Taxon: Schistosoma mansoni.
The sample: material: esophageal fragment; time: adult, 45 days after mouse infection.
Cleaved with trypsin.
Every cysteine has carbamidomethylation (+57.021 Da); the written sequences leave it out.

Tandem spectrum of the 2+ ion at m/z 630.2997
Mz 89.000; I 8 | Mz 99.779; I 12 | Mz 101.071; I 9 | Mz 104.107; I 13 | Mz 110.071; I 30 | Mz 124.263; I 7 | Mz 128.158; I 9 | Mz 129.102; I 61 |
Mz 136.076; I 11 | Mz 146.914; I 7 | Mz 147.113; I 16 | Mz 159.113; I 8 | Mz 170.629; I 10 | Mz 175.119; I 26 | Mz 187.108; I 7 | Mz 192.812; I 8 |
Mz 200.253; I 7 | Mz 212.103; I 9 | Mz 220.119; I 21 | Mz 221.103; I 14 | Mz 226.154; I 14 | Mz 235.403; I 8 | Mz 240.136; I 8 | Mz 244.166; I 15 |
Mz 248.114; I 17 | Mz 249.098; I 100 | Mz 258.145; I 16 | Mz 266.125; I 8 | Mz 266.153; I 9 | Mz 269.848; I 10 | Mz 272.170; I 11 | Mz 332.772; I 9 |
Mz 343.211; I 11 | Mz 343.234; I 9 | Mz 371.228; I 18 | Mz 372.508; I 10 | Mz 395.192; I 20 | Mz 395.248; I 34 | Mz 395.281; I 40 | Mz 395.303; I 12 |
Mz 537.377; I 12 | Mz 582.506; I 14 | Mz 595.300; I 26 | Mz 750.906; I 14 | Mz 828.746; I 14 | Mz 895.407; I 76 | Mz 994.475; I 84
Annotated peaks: 175.119 y1+ +R, 595.300 y4+ +YAW, 895.407 y7+ +AND, 994.475 y8+ +V, 266.125 b2+ +QH, 248.114 b2-H2O+, 249.098 b2-NH3+, 101.071 a1+, 110.071 immonium H, 136.076 immonium Y
Match: QHVANDYAWR
Probability: 90%
Also possible: n/a
Formula: C56H78N18O16
Error: +0.4 ppm
Intensity explained: 42%
Protein's organism: Schistosoma mansoni